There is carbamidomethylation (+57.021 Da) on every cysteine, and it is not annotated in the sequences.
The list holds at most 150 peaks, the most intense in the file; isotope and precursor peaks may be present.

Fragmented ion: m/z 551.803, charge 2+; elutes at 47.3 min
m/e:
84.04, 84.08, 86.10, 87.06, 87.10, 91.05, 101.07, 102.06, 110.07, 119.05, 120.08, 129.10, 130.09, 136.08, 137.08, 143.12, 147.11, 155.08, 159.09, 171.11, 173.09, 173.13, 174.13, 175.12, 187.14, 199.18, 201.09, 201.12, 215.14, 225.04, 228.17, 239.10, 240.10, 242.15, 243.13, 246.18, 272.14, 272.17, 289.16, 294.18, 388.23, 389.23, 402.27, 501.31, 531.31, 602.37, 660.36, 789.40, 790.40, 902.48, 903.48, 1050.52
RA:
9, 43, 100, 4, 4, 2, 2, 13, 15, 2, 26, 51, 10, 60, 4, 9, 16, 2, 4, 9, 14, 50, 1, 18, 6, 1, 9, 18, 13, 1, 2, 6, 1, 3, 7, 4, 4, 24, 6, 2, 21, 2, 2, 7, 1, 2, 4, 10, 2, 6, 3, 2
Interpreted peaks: L/I immonium at 86.10; y1-H2O at 129.10; a2 at 173.13; K-NH3 immonium at 84.08; b2 at 201.12; y1 at 147.11; E immonium at 102.06; y1-NH3 at 130.09; y7 at 789.40; E-H2O immonium at 84.04; y8 at 902.48; y2 at 246.18; y6 at 660.36; L/I immonium isotope at 87.10; y2-H2O at 228.17; y7 isotope at 790.40; y4 at 402.27; a2 isotope at 174.13; y5 at 531.31
Leading candidate: SLIEEEGVVK
Reliability: high
Alternatives: none in contention
Modified residues: none; Monoisotopic mass: 1101.5918 Da; Share of listed intensity explained: 54%; Backbone bonds with an ion: 7 of 9; Observed mass: 1101.591 Da

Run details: The origin of the sample is Arabidopsis thaliana. The study sought candidate interactors of post-Golgi Rab GTPases in Arabidopsis roots. GFP-tagged RAB-A5c, RAB-A2a and RAB-G3f were pulled down with anti-GFP beads from crosslinked microsomes, with untagged wild-type Col-0 plants as control, about three replicates per line. Interactor lists were ranked by comparing the proteomes. Conditions of this sample: strain: Col-0; material: roots; treatment: naphthyl acetic acid; dose: 5 µM; time: 3 days after treatment (17 days growth); medium: 0.3x Murashige and Skoog, 1% sucrose, liquid; extract: anti-GFP co-immunoprecipitation of crosslinked microsomes. Enzymatic digestion was performed using trypsin. The spectra were recorded on Q Exactive.